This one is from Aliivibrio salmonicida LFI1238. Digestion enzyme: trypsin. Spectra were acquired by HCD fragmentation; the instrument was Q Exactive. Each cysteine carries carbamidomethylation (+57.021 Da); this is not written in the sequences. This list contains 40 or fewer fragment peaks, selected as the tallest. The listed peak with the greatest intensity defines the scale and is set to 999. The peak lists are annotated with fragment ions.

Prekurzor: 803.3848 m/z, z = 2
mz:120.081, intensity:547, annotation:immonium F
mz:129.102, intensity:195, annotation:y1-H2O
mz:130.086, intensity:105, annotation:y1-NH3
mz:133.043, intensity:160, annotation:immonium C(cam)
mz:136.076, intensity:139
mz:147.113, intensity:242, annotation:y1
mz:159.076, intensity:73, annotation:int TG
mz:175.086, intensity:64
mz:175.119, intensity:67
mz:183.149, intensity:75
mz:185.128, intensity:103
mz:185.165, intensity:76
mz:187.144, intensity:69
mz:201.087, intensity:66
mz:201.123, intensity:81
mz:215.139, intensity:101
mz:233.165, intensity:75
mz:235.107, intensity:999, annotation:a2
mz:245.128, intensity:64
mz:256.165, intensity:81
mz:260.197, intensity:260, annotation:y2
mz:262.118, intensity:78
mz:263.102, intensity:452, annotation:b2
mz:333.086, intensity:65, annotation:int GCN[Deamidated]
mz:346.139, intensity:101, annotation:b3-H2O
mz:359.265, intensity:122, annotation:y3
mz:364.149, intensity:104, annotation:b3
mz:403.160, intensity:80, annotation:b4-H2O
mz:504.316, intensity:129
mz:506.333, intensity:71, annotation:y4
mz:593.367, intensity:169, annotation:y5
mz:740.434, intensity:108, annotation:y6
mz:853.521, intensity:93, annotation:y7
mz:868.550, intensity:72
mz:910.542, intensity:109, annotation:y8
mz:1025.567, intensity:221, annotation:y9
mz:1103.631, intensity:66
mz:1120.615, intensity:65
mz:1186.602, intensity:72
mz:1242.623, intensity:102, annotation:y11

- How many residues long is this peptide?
  14 amino acid residues.

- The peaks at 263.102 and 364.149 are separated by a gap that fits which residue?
  Here the gap is 101.047, a match for threonine (T) with its residue mass of 101.048.

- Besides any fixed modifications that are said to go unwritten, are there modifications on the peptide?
  Affirmative: deamidation on N6.

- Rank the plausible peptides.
  DFTGCN[Deamidated]GLFSFVLK
Assignment confidence: very strong, 99%
Lower-ranked matches: none in contention

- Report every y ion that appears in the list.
  y1, y2, y3, y4, y5, y6, y7, y8, y9 and y11.

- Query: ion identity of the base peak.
  m/z 235.107 = a2; the first 2 residues (DF), charge 1+, minus CO.